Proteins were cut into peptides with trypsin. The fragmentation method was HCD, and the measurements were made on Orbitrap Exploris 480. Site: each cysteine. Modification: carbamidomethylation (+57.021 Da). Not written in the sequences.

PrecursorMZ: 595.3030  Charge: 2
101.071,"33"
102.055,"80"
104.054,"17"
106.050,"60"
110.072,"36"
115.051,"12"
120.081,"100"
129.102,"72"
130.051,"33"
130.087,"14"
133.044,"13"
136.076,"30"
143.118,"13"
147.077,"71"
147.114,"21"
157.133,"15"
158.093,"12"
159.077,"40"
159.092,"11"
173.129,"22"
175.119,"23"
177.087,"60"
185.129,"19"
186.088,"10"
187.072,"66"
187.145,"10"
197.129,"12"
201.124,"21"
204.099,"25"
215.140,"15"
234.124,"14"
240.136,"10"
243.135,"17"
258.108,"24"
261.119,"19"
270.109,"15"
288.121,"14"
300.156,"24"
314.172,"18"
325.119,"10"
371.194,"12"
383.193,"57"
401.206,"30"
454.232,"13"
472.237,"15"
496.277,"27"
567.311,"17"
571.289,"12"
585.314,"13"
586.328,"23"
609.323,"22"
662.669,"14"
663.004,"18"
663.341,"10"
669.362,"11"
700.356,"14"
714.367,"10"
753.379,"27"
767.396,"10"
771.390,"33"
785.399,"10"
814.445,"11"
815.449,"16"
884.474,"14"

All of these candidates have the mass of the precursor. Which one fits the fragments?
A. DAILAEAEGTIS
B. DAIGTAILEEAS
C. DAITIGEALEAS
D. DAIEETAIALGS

DAITIGEALEAS, choice C.

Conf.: 99%
Identified fragments:
  102.06 immonium E
  187.07 b2
  177.09 y2
  106.05 y1
  383.19 b4-H2O
  159.08 a2
  771.39 b8
  401.21 b4
  753.38 b8-H2O
  496.28 b5-H2O
  300.16 b3
  258.11 internal-GEA
  314.17 internal-EAL
  472.24 y5-H2O
  700.36 b7
  884.47 b9
  288.12 y3-H2O
  371.19 internal-IGEA